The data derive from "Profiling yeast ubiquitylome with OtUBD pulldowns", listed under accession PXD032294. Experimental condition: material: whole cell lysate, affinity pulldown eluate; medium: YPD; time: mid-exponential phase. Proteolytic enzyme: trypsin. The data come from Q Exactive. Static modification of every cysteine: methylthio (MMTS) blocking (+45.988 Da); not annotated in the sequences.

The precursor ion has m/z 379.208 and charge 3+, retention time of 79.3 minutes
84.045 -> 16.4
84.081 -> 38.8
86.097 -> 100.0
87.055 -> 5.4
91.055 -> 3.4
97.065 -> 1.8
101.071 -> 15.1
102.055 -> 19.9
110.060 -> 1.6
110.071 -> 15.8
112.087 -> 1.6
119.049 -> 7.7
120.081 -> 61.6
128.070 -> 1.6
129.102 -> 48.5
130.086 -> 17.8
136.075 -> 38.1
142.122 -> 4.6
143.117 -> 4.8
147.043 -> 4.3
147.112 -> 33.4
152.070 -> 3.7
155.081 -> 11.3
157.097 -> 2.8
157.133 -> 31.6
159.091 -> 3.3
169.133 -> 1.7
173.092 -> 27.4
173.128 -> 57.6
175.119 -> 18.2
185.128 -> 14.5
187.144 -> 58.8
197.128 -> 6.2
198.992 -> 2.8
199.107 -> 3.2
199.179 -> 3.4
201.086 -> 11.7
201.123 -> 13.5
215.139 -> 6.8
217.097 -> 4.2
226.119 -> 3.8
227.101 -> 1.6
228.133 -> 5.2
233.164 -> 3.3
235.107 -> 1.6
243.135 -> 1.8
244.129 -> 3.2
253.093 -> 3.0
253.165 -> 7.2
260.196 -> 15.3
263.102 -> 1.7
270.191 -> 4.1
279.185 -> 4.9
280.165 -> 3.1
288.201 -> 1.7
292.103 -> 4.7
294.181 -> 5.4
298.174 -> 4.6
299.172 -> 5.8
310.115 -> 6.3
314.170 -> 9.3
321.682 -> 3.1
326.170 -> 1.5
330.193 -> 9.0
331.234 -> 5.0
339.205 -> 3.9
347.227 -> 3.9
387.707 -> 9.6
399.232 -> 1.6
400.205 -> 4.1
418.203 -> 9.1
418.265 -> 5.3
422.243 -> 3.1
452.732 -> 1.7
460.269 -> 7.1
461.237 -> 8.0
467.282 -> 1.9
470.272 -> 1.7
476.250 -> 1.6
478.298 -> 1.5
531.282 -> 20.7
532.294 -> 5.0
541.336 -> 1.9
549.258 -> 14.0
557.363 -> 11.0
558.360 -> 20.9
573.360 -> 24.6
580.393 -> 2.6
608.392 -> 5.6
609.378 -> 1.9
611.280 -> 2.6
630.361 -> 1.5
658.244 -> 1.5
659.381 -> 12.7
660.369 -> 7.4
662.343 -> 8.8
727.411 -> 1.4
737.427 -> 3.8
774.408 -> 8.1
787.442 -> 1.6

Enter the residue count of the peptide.
9 residues.

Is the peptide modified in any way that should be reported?
No.

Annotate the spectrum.
84.045: immonium E-H2O
84.081: immonium K-NH3
86.097: immonium L/I
87.055: immonium N
102.055: immonium E
112.087: immonium R-NH3
120.081: immonium F
175.119: y1
187.144: a2
197.128: b2-H2O
215.139: b2
321.682: y5-NH3^2
330.193: y5^2
387.707: y6^2
418.203: y3
452.732: y7-NH3^2
461.237: y7^2
531.282: y4
659.381: y5
774.408: y6

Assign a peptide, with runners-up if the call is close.
TIFDKLNER [0.99]